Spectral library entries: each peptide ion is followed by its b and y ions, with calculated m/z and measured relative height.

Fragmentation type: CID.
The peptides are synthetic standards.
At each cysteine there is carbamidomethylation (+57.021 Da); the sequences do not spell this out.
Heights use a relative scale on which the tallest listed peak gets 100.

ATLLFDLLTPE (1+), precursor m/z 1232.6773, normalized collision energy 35
1161.640; 1 = y10,
1085.624; 15 = b10,
1060.593; 1 = y9,
988.571; 100 = b9,
947.508; 1 = y8,
887.524; 17 = b8,
834.424; 1 = y7,
774.440; 7 = b7,
687.356; 1 = y6,
661.356; 2 = b6,
572.329; 2 = y5,
546.329; 1 = b5,
459.245; 1 = y4,
399.260; 1 = b4,
346.161; 1 = y3

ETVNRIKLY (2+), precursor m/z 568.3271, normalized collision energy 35
1006.604; 3 = y8,
954.573; 3 = b8,
905.557; 4 = y7,
841.489; 30 = b7,
806.488; 8 = y6,
713.394; 12 = b6,
692.445; 2 = y5,
600.310; 4 = b5,
536.344; 8 = y4,
503.806; 9 = y8^2,
477.790; 100 = b8^2,
453.282; 6 = y7^2,
444.209; 1 = b4,
423.260; 7 = y3,
421.248; 3 = b7^2,
403.748; 1 = y6^2,
357.201; 1 = b6^2,
330.166; 1 = b3,
295.165; 15 = y2,
231.098; 1 = b2,
182.081; 4 = y1

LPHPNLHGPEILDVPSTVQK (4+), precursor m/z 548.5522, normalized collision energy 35
1382.753; 1 = y13,
1205.643; 1 = b11,
1099.636; 1 = y10,
1039.555; 1 = y19^2,
986.552; 1 = y9,
963.516; 1 = b9,
922.499; 1 = y17^2,
909.481; 1 = b17^2,
873.468; 3 = y8,
866.463; 1 = b8,
816.951; 1 = y15^2,
815.441; 1 = b15^2,
809.442; 1 = b7,
766.915; 100 = b14^2,
760.409; 1 = y14^2,
758.441; 3 = y7,
717.380; 73 = b13^2,
693.372; 2 = y19^3,
691.880; 2 = y13^2,
682.365; 5 = b19^3,
672.383; 2 = b6,
663.369; 2 = y12^2,
659.372; 68 = y6,
639.679; 2 = b18^3,
615.335; 1 = y17^3,
614.843; 1 = y11^2,
606.656; 3 = b17^3,
603.325; 9 = b11^2,
582.984; 1 = y16^3,
562.320; 7 = y5,
559.299; 1 = b5,
550.322; 1 = y10^2,
543.963; 1 = b15^3,
511.612; 56 = b14^3,
507.275; 1 = y14^3,
493.779; 3 = y9^2,
482.262; 2 = b9^2,
478.589; 27 = b13^3,
475.287; 3 = y4,
445.256; 1 = b4,
440.247; 4 = b12^3,
437.237; 1 = y8^2,
433.735; 1 = b8^2,
405.224; 1 = b7^2,
379.724; 4 = y7^2,
374.240; 1 = y3,
348.203; 1 = b3,
336.695; 1 = b6^2,
330.190; 67 = y6^2,
289.493; 1 = b8^3,
280.153; 1 = b5^2,
275.171; 1 = y2,
238.147; 1 = y4^2,
223.132; 1 = b4^2,
211.144; 1 = b2

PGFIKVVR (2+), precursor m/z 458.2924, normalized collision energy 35
818.525; 29 = y7,
761.503; 25 = y6,
741.466; 22 = b7,
642.397; 8 = b6,
614.435; 60 = y5,
543.329; 11 = b5,
501.351; 100 = y4,
415.234; 38 = b4,
409.766; 97 = y7^2,
381.255; 67 = y6^2,
373.256; 53 = y3,
371.237; 18 = b7^2,
321.702; 1 = b6^2,
307.721; 4 = y5^2,
302.150; 49 = b3,
274.187; 23 = y2,
272.168; 5 = b5^2,
251.179; 4 = y4^2,
175.119; 26 = y1,
155.081; 17 = b2